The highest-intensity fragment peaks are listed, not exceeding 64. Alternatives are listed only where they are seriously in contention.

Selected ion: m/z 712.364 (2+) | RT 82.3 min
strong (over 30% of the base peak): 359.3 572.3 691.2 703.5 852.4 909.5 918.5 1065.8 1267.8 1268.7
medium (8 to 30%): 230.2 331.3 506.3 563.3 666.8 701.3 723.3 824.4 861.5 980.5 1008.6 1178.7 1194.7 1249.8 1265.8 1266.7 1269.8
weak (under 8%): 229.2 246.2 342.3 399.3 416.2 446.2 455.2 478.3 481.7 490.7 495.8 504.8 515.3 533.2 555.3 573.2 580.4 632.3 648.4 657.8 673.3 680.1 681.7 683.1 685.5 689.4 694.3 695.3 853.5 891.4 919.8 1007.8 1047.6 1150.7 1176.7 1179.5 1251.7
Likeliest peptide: [TMT6plex]-EFGC[Carbamidomethyl]EGVGLAR - near certain
Modifications: a TMT 6/10/11-plex tag on the N-terminus and carbamidomethylation on C4
Chemical formula: C58[13C]4H99N16[15N]O19S
Theoretical neutral mass: 1422.7128 Da
Intensity explained: 65%
Bond coverage: 9 of 10
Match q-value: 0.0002
Source protein: Pyruvate, phosphate dikinase (PPDK, A0SNX6)
Residues: 546-556
Species: Paratrimastix pyriformis
Residues the ladder does not order: G8-L9
Peak annotations: {"246.2": "y_2", "416.2": "y_4", "515.3": "y_5", "572.3": "y_6", "701.3": "y_7", "861.5": "y_8", "918.5": "y_9", "1065.8": "y_10", "506.3": "b_2", "563.3": "b_3", "723.3": "b_4", "852.4": "b_5", "909.5": "b_6", "1008.6": "b_7", "1178.7": "b_9", "1249.8": "b_10", "229.2": "y_2-NH3", "399.3": "y_4-NH3", "555.3": "y_6-NH3", "891.4": "b_6-H2O", "331.3": "a_1", "478.3": "a_2", "695.3": "a_4", "824.4": "a_5", "980.5": "a_7", "1150.7": "a_9", "359.3": "y_3 or b_1", "703.5": "precursor-H2O++", "573.2": "y_6 M+1", "853.5": "b_5 M+1", "1179.5": "b_9 M+1"}

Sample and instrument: The sample analysed here came from Paratrimastix pyriformis. Sample conditions: material: cells; tmt channels: differential centrifugation subcellular fractions (LOPIT). The protease used was trypsin. The instrument was Orbitrap Fusion, and the fragmentation method was CID. Fragment m/z values are accurate only to about 0.5.